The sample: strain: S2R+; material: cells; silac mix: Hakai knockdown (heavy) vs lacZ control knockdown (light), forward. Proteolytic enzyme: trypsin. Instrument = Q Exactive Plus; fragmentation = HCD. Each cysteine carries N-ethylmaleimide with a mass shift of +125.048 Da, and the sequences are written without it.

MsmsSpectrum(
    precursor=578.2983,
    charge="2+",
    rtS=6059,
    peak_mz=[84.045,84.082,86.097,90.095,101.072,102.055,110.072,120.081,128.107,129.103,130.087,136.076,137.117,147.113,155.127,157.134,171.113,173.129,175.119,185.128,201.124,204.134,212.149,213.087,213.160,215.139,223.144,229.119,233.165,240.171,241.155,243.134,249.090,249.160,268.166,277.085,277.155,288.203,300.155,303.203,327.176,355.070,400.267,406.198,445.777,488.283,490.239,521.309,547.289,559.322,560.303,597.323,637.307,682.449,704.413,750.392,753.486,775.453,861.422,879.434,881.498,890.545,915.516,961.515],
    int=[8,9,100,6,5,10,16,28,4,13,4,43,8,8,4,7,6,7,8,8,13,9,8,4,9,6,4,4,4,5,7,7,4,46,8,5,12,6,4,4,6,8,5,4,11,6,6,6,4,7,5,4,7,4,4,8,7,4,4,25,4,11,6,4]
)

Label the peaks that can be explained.
* 155.127 = y1
* 212.149 = y2
* 327.176 = y3
* 490.239 = y4
* 637.307 = y5
* 750.392 = y6
* 879.434 = y7
* 277.155 = b2
* 406.198 = b3
* 137.117 = y1-H2O
* 861.422 = y7-H2O
* 249.160 = a2
* 215.139 = internal-IE-CO
* 243.134 = internal-IE
* 84.045 = imm E-H2O
* 86.097 = imm L/I
* 102.055 = imm E
* 120.081 = imm F
* 136.076 = imm Y

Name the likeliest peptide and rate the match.
YIELFYDGK[+8.0142]
Match confidence: 0.99

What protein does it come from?
Glorund, isoform D (glo, A0ACD4DAT6), residues 548 to 556.

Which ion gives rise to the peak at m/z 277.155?
At m/z 277.155 the ion is b2, which denotes the first 2 residues (YI), charge 1+.